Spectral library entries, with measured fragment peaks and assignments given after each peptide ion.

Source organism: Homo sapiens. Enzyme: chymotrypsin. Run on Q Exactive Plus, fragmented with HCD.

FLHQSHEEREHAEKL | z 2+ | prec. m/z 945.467
1) 105.045 52
2) 105.053 258
3) 105.101 60
4) 105.109 320
5) 105.164 132
6) 110.071 387 <imm H>
7) 120.081 48 <imm F>
8) 129.102 131
9) 138.055 58
10) 204.087 58
11) 233.164 48 <a2>
12) 240.135 69
13) 260.196 176 <y2>
14) 266.124 204 <internal-HQ>
15) 380.211 80 <b3-H2O>
16) 389.242 87 <y3>
17) 398.218 519 <b3>
18) 415.244 110
19) 460.275 156 <y4>
20) 526.277 206 <b4>
21) 597.339 137 <y5>
22) 613.306 97 <b5>
23) 685.792 115
24) 701.836 85
25) 715.829 110 <b11++>
26) 737.855 72 <y12-H2O++>
27) 746.861 57 <y12++>
28) 747.364 60 <y12++ iso1>
29) 749.838 168
30) 751.351 242 <b12++>
31) 797.876 73
32) 798.368 68
33) 801.874 96
34) 806.384 84 <y13-H2O++>
35) 806.878 110 <b13-H2O++>
36) 807.863 55
37) 815.389 685 <y13++>
38) 815.882 999 <b13++>
39) 870.914 56 <b14-H2O++>
40) 871.408 120 <b14-NH3++>
41) 871.920 177 <y14++>
42) 879.414 104 <b7>
43) 879.918 788 <b14++>
44) 882.481 115 <y7>
45) 888.923 316
46) 927.457 131
47) 927.951 173
48) 936.458 298 <parent-H2O++>
49) 936.957 519 <parent-NH3++>
50) 1008.444 95 <b8>
51) 1011.522 166 <y8>
52) 1140.567 112 <y9>
53) 1141.552 58
54) 1164.546 51 <b9>
55) 1233.551 73
56) 1277.615 172 <y10>
57) 1293.597 84 <b10>
58) 1364.657 350 <y11>
59) 1430.644 140 <b11>
60) 1475.678 56 <y12-NH3>
61) 1476.701 50
62) 1492.710 177 <y12>
63) 1501.660 57
64) 1630.717 68 <b13>
Conf.: confident, 99%

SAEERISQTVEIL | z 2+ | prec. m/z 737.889
1) 101.071 57 <imm Q>
2) 102.055 118 <imm E>
3) 104.053 58
4) 110.071 87
5) 120.081 89
6) 129.102 240
7) 131.081 63 <a2>
8) 132.102 231 <y1>
9) 133.086 59
10) 136.076 120
11) 136.735 59
12) 143.118 53
13) 150.058 98
14) 159.076 83 <b2>
15) 171.112 71
16) 173.093 60 <internal-AE-CO>
17) 173.128 85 <internal-IS-CO>
18) 182.081 102
19) 187.108 44
20) 188.070 52
21) 197.128 132
22) 201.087 125 <internal-AE>
23) 201.123 144 <internal-IS>
24) 210.025 90
25) 215.138 159 <internal-EI-CO>
26) 227.102 45
27) 229.119 135 <internal-VE>
28) 229.154 370
29) 243.133 220 <internal-EI>
30) 245.185 337 <y2>
31) 263.141 65
32) 316.113 83
33) 330.165 120 <internal-TVE>
34) 483.737 51
35) 492.740 367 <b9-H2O++>
36) 501.746 196 <b9++>
37) 528.278 62 <internal-EERI>
38) 536.251 45
39) 537.283 84
40) 542.275 150 <b10-H2O++>
41) 551.280 54 <b10++>
42) 571.772 67
43) 573.261 81 <b5>
44) 606.796 105 <b11-H2O++>
45) 615.801 76 <b11++>
46) 686.345 133 <b6>
47) 773.377 90 <b7>
48) 787.377 128
49) 788.380 154
50) 789.372 65
51) 901.434 206 <b8>
52) 929.437 88
53) 984.475 174 <b9-H2O>
54) 1002.483 298 <b9>
55) 1042.528 60
56) 1057.509 44
57) 1073.550 128 <a10>
58) 1101.551 289 <b10>
59) 1142.534 65
60) 1202.596 98 <a11>
61) 1203.580 49
62) 1212.595 68
63) 1213.575 85 <b11-NH3>
64) 1230.594 999 <b11>
Conf.: confident, 99%

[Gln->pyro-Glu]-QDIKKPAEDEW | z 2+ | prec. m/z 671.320
1) 102.055 89 <imm E>
2) 110.071 45
3) 120.081 52
4) 129.102 999
5) 130.065 83
6) 136.076 69
7) 159.091 358 <imm W>
8) 169.097 82 <internal-PA>
9) 182.081 59
10) 187.144 138
11) 188.070 802
12) 200.139 75
13) 205.097 632 <y1>
14) 210.025 76
15) 215.139 102
16) 217.082 51 <internal-ED-CO>
17) 242.186 117 <internal-IK>
18) 245.077 117 <internal-ED>
19) 257.197 65 <internal-KK>
20) 270.123 41
21) 279.133 77
22) 298.143 99
23) 312.155 87 <a3>
24) 316.129 386 <y2-H2O>
25) 334.138 65 <y2>
26) 361.026 55
27) 413.167 128 <internal-PAED>
28) 426.234 56 <internal-KPAE>
29) 447.240 95 <b8++>
30) 456.245 43
31) 468.243 51 <b4>
32) 495.748 41 <b9-H2O++>
33) 501.746 68 <y8++>
34) 504.753 336 <b9++>
35) 541.262 73
36) 542.207 156 <internal-PAEDE>
37) 555.276 184
38) 558.290 143 <y9++>
39) 560.272 64 <b10-H2O++>
40) 569.275 267 <b10++>
41) 578.280 50
42) 578.781 55
43) 596.339 267 <b5>
44) 648.316 112
45) 662.314 113 <parent-H2O++>
46) 707.368 42
47) 746.299 241 <y6>
48) 764.428 71 <b7>
49) 798.396 160
50) 822.401 45
51) 836.345 44
52) 856.375 47 <y7-H2O>
53) 874.392 221 <y7>
54) 875.418 68
55) 893.473 189 <b8>
56) 990.489 59 <b9-H2O>
57) 996.377 73
58) 1002.486 62 <y8>
59) 1008.498 190 <b9>
60) 1115.570 72 <y9>
61) 1119.520 49 <b10-H2O>
62) 1127.437 86
63) 1128.414 47
64) 1137.539 256 <b10>
Conf.: confident, 99%

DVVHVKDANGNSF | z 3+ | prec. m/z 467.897
1) 102.055 62
2) 103.054 36
3) 110.072 151 <imm H>
4) 115.087 161
5) 120.081 999 <imm F>
6) 127.087 32
7) 129.102 174
8) 132.102 61
9) 134.993 47
10) 143.081 164
11) 156.076 35
12) 157.060 28
13) 159.076 34 <internal-DA-CO>
14) 166.062 43
15) 166.086 500 <y1>
16) 167.045 95
17) 172.073 43 <internal-NG>
18) 175.071 34
19) 187.072 31 <internal-DA>
20) 187.108 553 <a2>
21) 201.087 42
22) 201.123 155
23) 207.113 37
24) 209.139 36 <internal-VH-CO>
25) 210.025 58
26) 215.102 240 <b2>
27) 229.119 34
28) 235.107 41 <y2-H2O>
29) 237.135 130 <internal-VH>
30) 253.118 102 <y2>
31) 260.143 39
32) 272.123 32
33) 314.171 27 <b3>
34) 331.233 74
35) 336.202 56 <internal-VVH>
36) 355.160 37
37) 402.214 29
38) 451.230 137 <b4>
39) 463.277 30
40) 481.239 46 <b9-NH3++>
41) 489.242 33
42) 489.750 41 <b9++>
43) 502.749 35
44) 503.245 44
45) 509.260 30 <b10-H2O++>
46) 509.757 31 <b10-H2O++ iso1>
47) 518.268 52 <b10++>
48) 526.778 78
49) 527.287 36
50) 533.316 33
51) 534.317 45
52) 550.299 84 <b5>
53) 558.260 48
54) 566.776 34 <b11-NH3++>
55) 575.283 55 <b11++>
56) 601.281 35
57) 601.780 38
58) 610.286 45 <b12-NH3++>
59) 636.312 32
60) 661.308 28
61) 663.358 49
62) 707.346 106
63) 713.354 39
64) 792.401 51
Conf.: confident, 99%

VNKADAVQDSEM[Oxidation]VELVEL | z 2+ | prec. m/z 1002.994
1) 101.071 115 <imm Q>
2) 120.081 260
3) 129.102 586
4) 132.102 114 <y1>
5) 185.165 196 <internal-LV-CO>
6) 191.118 243
7) 197.128 237
8) 201.123 263 <internal-VE-CO>
9) 210.025 314
10) 213.159 209 <internal-LV>
11) 215.138 114
12) 219.113 282
13) 228.134 109 <internal-VQ>
14) 229.118 654 <internal-VE>
15) 240.134 135
16) 243.133 999 <y2-H2O>
17) 244.092 142 <internal-QD>
18) 261.143 238 <y2>
19) 310.175 151
20) 342.203 385 <y3-H2O>
21) 360.214 203 <y3>
22) 364.115 114 <internal-SEM[Oxidation]>
23) 376.154 176 <internal-EM[Oxidation]V>
24) 413.248 136 <b4>
25) 479.140 124 <internal-DSEM[Oxidation]>
26) 485.271 198
27) 489.238 111 <internal-M[Oxidation]VEL>
28) 500.247 111
29) 528.278 273 <b5>
30) 599.314 594 <b6>
31) 607.204 157
32) 644.280 114 <b12-NH3++>
33) 652.793 408 <b12++>
34) 653.285 157
35) 688.340 198
36) 688.829 135
37) 693.317 118 <b13-H2O++>
38) 698.383 683 <b7>
39) 702.327 257 <b13++>
40) 706.269 156
41) 707.259 135
42) 717.316 309
43) 734.848 133
44) 752.849 125
45) 757.843 175 <b14-H2O++>
46) 766.847 722 <b14++>
47) 773.853 174
48) 809.402 154
49) 814.389 121 <b15-H2O++>
50) 820.330 127
51) 823.387 267 <b15++>
52) 826.442 254 <b8>
53) 827.429 134
54) 835.309 184
55) 941.467 241 <b9>
56) 948.392 163
57) 962.480 117
58) 1047.462 154
59) 1120.577 145
60) 1157.544 139 <b11>
61) 1304.573 205 <b12>
62) 1403.643 136 <b13>
63) 1532.693 270 <b14>
64) 1645.784 132 <b15>
Conf.: confident, 99%